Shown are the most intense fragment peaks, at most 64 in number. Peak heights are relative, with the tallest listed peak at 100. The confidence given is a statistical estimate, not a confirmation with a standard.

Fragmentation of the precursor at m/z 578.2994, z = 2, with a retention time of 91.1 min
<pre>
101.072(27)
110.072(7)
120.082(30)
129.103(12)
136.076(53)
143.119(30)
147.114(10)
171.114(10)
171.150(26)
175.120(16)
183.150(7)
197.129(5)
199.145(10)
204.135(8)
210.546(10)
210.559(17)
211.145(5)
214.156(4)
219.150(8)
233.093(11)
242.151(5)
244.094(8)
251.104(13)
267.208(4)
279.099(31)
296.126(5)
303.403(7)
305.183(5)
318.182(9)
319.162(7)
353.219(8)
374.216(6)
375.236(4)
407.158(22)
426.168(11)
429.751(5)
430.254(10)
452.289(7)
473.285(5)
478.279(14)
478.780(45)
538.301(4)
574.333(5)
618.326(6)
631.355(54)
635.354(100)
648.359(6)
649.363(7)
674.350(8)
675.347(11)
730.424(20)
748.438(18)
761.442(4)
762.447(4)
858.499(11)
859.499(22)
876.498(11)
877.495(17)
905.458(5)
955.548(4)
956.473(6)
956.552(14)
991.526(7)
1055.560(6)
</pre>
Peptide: YDFVGTVAAGR (prob. 0.90); else YDQLPYSIR with an M+1 precursor (prob. 0.05)
The evidence is split between these peptides.
Modifications: none
Calculated monoisotopic mass: 1154.5720 Da
Precursor mass error: +10.6 ppm
Protein match: Frataxin homolog, mitochondrial (fh, Q9W385)
Position in protein: 144-154
Protein's organism: Drosophila melanogaster
Interpreted peaks, taking the likeliest candidate: 120.082 -> imm. F, 136.076 -> imm. Y, 175.120 -> y1, 242.151 -> VAA internal, 251.104 -> a2, 279.099 -> b2, 374.216 -> y4, 426.168 -> b3, 473.285 -> y5, 574.333 -> y6, 631.355 -> y7, 730.424 -> y8, 877.495 -> y9
Probable second peptide in the scan: VVPPILTETGK [z=2] - 147.114 -> y1, 199.145 -> b2, 204.135 -> y2, 305.183 -> y3, 648.359 -> y6, 761.442 -> y7, 858.499 -> y8, 955.548 -> y9

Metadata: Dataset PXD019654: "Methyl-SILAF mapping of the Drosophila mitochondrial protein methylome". The sample was prepared from Drosophila melanogaster. Enzyme: trypsin. Fragment ions were generated by HCD.